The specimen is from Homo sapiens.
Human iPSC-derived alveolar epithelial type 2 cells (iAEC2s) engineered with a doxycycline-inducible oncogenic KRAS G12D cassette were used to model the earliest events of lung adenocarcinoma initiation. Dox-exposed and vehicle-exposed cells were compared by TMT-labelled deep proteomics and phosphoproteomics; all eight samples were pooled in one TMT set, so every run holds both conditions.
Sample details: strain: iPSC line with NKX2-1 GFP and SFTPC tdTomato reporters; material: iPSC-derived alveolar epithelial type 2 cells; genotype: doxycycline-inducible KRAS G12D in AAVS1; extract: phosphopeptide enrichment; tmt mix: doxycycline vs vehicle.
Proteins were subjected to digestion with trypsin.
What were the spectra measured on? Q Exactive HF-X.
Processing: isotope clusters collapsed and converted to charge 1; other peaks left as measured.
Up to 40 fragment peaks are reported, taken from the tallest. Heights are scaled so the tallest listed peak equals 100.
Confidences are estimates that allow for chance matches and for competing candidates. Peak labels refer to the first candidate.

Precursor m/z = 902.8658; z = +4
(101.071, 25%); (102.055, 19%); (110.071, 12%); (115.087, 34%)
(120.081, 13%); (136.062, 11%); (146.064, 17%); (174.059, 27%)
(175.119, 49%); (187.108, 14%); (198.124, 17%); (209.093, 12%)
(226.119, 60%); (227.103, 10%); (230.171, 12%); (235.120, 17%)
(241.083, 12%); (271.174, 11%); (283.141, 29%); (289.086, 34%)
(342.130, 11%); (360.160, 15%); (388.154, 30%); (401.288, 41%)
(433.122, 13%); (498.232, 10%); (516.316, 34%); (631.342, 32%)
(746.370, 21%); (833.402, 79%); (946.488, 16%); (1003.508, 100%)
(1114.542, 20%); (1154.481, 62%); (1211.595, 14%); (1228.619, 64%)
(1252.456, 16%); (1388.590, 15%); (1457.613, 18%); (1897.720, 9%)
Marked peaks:
  175.119 y1 +R
  401.288 y3 +IL
  516.316 y4 +D
  631.342 y5 +D
  746.370 y6 +D
  833.402 y7 +S
  946.488 y8 +L
  1003.508 y9 +G
  1228.619 y11 +PQ
  174.059 b1 +(+42.01)-M
  289.086 b2 +D
  388.154 b3 +V
  1252.456 b10
  271.174 y2-NH3
  1114.542 y10-NH3
  1211.595 y11-NH3
  1154.481 b10-H3PO4
  1388.590 b12-H3PO4
  146.064 a1
  360.160 a3
  198.124 internal QP-CO
  209.093 internal PE-H2O
  226.119 internal QP
  227.103 internal PE
  235.120 internal PH
  283.141 internal PQG
  342.130 internal PED
  433.122 internal SDDD
  498.232 internal PERD
  101.071 imm(Q)
  102.055 imm(E)
  110.071 imm(H)
First choice: (+42.01)-MDVAES(+79.97)PERDPHS(+79.97)PEDEEQPQGLSDDDILR
Confidence: fairly confident
Other contenders: none found
Modifications: acetylation on the N-terminus, phosphorylation on S6 and phosphorylation on S13 | Monoisotopic mass: 3607.4335 Da | Share of listed intensity explained: 88% | Cleavages seen: 13 of 29 | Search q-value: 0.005 | Precursor neutral mass: 3607.434 Da